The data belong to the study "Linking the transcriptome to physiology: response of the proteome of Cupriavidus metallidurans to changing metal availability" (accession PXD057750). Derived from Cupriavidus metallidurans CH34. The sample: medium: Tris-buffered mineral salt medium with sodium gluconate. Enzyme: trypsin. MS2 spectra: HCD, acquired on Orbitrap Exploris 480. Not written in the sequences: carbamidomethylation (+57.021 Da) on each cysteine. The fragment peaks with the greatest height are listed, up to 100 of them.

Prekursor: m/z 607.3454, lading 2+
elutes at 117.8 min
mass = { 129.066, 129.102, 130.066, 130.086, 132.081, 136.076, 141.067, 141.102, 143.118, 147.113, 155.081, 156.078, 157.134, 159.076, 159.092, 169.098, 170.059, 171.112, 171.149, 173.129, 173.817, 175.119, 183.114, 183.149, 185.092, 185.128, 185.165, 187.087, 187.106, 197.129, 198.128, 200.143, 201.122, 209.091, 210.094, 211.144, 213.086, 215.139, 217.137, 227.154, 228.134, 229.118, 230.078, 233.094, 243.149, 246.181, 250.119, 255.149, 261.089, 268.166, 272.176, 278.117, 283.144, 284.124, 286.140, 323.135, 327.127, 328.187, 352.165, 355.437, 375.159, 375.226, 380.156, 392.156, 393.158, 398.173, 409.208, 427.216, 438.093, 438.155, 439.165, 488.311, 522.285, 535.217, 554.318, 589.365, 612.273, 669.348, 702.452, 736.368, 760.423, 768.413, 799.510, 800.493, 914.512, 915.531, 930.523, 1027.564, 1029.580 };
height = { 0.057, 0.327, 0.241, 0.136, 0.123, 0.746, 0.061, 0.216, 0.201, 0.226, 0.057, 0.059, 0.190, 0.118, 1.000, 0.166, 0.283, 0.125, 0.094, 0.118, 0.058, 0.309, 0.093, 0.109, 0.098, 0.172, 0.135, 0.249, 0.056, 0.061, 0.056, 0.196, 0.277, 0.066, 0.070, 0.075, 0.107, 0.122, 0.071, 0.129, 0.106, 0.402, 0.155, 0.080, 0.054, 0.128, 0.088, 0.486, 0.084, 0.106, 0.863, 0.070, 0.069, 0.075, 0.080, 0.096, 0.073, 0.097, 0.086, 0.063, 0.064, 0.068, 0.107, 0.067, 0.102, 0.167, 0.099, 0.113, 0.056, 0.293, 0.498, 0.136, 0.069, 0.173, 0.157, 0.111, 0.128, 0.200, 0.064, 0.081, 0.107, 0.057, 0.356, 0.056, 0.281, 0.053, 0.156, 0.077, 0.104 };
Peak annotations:
159.09: immonium W
272.18: a2
799.51: y7
129.10: y1-H2O
914.51: y8
147.11: y1
554.32: int(PLTLE)
130.09: y1-NH3
488.31: y4
246.18: y2
589.37: y5
375.23: y3
702.45: y6
Top hit: WIDPLTLEVK (confidence 0.99)
Mods: none | Monoisotopic mass: 1212.6754 Da | Intensity explained: 27% | Cleavages seen: 8 of 9 | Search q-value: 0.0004 | From protein: ABC-type dipeptide/oligopeptide/nickel transport system, substrate binding protein (dppA, Q1LEI6) | Protein's organism: Cupriavidus metallidurans | Precursor neutral mass: 1212.676 Da | Stretches of unproven order: W1-I2